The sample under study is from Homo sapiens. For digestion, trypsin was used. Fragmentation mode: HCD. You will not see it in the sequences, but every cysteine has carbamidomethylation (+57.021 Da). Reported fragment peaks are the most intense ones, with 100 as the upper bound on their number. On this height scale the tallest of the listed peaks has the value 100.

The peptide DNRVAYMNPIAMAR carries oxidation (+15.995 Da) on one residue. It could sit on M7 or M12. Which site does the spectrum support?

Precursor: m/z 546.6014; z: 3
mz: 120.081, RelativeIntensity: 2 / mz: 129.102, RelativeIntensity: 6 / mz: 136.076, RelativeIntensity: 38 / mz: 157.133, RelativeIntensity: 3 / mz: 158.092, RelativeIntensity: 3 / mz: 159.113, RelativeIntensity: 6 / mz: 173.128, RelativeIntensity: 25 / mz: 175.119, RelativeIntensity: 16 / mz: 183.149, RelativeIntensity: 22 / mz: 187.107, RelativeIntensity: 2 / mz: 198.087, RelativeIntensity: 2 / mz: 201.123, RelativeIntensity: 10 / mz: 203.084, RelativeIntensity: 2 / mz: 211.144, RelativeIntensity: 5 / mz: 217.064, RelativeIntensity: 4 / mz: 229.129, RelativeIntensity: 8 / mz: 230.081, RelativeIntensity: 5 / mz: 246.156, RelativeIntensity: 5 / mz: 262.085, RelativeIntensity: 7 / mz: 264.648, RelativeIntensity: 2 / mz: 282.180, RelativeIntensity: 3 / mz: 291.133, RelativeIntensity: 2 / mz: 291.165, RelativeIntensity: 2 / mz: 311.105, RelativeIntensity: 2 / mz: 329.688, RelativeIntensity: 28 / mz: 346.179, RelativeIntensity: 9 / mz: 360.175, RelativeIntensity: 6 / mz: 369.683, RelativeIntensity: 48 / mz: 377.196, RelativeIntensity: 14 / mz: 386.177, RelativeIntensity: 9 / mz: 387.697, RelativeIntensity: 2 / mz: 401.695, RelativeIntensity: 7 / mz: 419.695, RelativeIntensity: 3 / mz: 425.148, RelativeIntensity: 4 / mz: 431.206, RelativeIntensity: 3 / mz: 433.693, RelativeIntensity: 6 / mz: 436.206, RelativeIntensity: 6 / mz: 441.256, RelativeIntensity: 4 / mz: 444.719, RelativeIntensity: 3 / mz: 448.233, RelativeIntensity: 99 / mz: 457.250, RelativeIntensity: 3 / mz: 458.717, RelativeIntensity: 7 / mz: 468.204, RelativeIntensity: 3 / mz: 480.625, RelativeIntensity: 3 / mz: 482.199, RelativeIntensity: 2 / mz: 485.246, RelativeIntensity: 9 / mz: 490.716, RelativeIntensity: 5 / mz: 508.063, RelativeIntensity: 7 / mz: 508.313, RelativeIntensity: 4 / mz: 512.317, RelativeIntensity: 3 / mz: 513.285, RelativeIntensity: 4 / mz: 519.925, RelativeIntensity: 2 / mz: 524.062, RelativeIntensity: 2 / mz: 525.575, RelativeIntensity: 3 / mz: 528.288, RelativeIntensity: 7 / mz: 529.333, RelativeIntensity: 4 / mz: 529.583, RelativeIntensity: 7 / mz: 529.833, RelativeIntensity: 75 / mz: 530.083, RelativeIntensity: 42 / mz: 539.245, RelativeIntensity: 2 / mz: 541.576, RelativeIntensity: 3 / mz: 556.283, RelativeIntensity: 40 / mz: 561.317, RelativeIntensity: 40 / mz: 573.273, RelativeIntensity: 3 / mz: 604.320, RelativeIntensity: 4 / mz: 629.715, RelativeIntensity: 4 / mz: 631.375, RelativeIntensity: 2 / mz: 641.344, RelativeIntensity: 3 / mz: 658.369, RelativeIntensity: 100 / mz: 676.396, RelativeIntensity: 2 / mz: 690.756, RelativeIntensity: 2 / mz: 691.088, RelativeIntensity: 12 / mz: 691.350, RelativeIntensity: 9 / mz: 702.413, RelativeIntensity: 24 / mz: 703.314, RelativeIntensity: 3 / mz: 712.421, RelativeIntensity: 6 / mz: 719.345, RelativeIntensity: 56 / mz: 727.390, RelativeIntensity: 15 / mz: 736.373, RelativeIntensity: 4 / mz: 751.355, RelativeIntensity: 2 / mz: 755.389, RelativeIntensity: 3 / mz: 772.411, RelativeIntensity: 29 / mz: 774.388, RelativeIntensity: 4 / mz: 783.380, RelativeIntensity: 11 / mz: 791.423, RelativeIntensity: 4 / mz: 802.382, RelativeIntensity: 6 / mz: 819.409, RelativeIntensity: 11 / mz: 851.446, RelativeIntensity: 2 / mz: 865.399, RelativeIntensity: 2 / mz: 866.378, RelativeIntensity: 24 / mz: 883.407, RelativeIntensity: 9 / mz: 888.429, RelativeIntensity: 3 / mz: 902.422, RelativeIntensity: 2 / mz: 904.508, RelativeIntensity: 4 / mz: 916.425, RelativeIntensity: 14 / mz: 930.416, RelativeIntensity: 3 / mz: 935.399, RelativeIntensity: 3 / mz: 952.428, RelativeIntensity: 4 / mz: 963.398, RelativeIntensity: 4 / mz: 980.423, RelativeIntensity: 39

On the basis of y4 at 448.233, y5 at 561.317 and y6 at 658.369, the site that fits is M7, not M12. Result: site M7, DNRVAYM(ox)NPIAMAR.

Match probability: 0.99
Peaks accounted for: 136.076 is immonium Y | 158.092 is y1-NH3 | 175.119 is y1 | 183.149 is internal-PI-CO | 203.084 is internal-AM | 211.144 is internal-PI | 229.129 is y2-NH3 | 246.156 is y2 | 262.085 is internal-M(ox)N | 282.180 is internal-PIA | 311.105 is internal-YM(ox) | 329.688 is y6^2+ | 360.175 is b6^2+ | 377.196 is y3 | 386.177 is b3 | 425.148 is internal-YM(ox)N | 431.206 is y4-NH3 | 433.693 is b7^2+ | 441.256 is internal-NRVA | 448.233 is y4 | 457.250 is a4 | 482.199 is b8-NH3^2+ | 485.246 is b4 | 490.716 is b8^2+ | 528.288 is a5 | 539.245 is b9^2+ | 556.283 is b5 | 561.317 is y5 | 641.344 is y6-NH3 | 658.369 is y6 | 691.350 is a6 | 719.345 is b6 | 755.389 is y7-NH3 | 772.411 is y7 | 802.382 is b7-CH4SO | 866.378 is b7 | 902.422 is y8-NH3 | 916.425 is b8-CH4SO | 952.428 is a8 | 963.398 is b8-NH3 | 980.423 is b8